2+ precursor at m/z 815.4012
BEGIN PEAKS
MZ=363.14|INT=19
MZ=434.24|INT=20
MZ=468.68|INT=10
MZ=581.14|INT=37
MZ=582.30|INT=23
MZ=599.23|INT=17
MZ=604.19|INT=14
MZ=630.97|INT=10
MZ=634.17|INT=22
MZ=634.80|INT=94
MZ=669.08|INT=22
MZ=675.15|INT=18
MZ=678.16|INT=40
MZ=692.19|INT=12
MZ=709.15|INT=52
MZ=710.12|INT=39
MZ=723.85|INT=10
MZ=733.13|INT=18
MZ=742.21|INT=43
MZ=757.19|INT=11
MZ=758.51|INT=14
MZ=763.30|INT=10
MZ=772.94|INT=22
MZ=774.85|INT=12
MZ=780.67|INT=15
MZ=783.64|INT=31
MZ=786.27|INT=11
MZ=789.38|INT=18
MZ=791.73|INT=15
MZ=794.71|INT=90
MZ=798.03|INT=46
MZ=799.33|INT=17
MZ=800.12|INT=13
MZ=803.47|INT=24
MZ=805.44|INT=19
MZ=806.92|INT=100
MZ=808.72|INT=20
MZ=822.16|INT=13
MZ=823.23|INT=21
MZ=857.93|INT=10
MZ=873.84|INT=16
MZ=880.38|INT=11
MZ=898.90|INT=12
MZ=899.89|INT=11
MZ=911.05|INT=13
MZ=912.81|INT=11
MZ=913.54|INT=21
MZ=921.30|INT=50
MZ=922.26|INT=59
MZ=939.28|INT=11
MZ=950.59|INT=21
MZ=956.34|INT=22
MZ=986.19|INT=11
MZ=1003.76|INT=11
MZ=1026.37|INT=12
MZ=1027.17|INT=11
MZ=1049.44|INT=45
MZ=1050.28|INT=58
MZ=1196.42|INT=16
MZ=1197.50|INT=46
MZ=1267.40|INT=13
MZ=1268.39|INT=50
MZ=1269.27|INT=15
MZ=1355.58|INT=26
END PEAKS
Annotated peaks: 363.14 (y3 +SQE); 434.24 (y4 +A); 581.14 (y5 +F); 709.15 (y6 +Q); 1026.37 (y9 +AFV); 604.19 (b4); 675.15 (b5 +A); 822.16 (b6 +F); 921.30 (b7 +V); 1049.44 (b8 +Q); 1196.42 (b9 +F); 1267.40 (b10 +A); 692.19 (y6-NH3)
Peptide call: [+229.1629]-STGEAFVQFASQE [99%]
Monoisotopic mass: 1628.7885 Da | Explained intensity: 20% | Backbone bonds with an ion: 7 of 12 | Residues the ladder does not order: S1-E4, S11-E13

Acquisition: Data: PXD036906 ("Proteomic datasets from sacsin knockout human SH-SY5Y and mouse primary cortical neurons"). Source species: Mus musculus. Proteins were subjected to digestion with trypsin. How were the ions fragmented? By CID. Fragments were measured at unit resolution, so match them within 0.5 m/z.